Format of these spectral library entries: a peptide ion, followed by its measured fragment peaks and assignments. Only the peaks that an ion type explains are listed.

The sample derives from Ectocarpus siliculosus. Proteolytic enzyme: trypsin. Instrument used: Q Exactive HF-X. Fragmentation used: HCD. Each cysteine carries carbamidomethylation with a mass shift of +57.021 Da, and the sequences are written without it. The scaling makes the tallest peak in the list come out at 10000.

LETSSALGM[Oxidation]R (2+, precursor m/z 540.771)
• Peak: 84.045, Intensity: 617 E-H2O immonium
• Peak: 86.097, Intensity: 10000 L/I immonium
• Peak: 102.056, Intensity: 1101 E immonium
• Peak: 175.120, Intensity: 2573 y1
• Peak: 215.139, Intensity: 7354 a2
• Peak: 243.134, Intensity: 5610 b2
• Peak: 379.176, Intensity: 1652 y3
• Peak: 492.262, Intensity: 1398 y4
• Peak: 499.302, Intensity: 671 y5-CH4SO
• Peak: 563.300, Intensity: 827 y5
• Peak: 586.332, Intensity: 931 y6-CH4SO
• Peak: 650.329, Intensity: 1382 y6
• Peak: 673.364, Intensity: 1187 y7-CH4SO
• Peak: 737.363, Intensity: 1285 y7
• Peak: 774.410, Intensity: 4109 y8-CH4SO
• Peak: 838.410, Intensity: 3127 y8
P(correct): 99%

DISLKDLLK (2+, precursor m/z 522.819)
• Peak: 84.081, Intensity: 1854 K-NH3 immonium
• Peak: 86.097, Intensity: 2900 L/I immonium
• Peak: 129.103, Intensity: 1952 y1-H2O
• Peak: 130.087, Intensity: 1447 y1-NH3
• Peak: 147.113, Intensity: 2561 y1
• Peak: 201.124, Intensity: 10000 a2
• Peak: 229.118, Intensity: 1664 b2
• Peak: 260.197, Intensity: 392 y2
• Peak: 298.140, Intensity: 545 b3-H2O
• Peak: 316.151, Intensity: 628 b3
• Peak: 357.213, Intensity: 253 int(LKD)
• Peak: 365.248, Intensity: 215 y6²⁺
• Peak: 373.281, Intensity: 596 y3
• Peak: 408.763, Intensity: 1987 y7²⁺
• Peak: 411.225, Intensity: 248 b4-H2O
• Peak: 444.244, Intensity: 442 int(SLKD)
• Peak: 465.306, Intensity: 490 y8²⁺
• Peak: 470.298, Intensity: 601 y4-H2O
• Peak: 488.307, Intensity: 587 y4
• Peak: 514.309, Intensity: 220 prec-NH3²⁺
• Peak: 557.331, Intensity: 646 b5
• Peak: 616.403, Intensity: 947 y5
• Peak: 672.355, Intensity: 495 b6
• Peak: 729.488, Intensity: 465 y6
• Peak: 785.442, Intensity: 461 b7
• Peak: 816.518, Intensity: 2776 y7
P(correct): 99%

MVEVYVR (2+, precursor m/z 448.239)
• Peak: 72.082, Intensity: 3494 V immonium
• Peak: 84.045, Intensity: 541 E-H2O immonium
• Peak: 102.056, Intensity: 1061 E immonium
• Peak: 104.053, Intensity: 3445 M immonium
• Peak: 136.076, Intensity: 2922 Y immonium
• Peak: 175.119, Intensity: 2642 y1
• Peak: 203.122, Intensity: 10000 a2
• Peak: 231.117, Intensity: 2091 b2
• Peak: 257.162, Intensity: 610 y2-NH3
• Peak: 274.186, Intensity: 544 y2
• Peak: 360.159, Intensity: 577 b3
• Peak: 437.252, Intensity: 1100 y3
• Peak: 536.320, Intensity: 2145 y4
• Peak: 665.363, Intensity: 4688 y5
• Peak: 764.431, Intensity: 915 y6
P(correct): 99%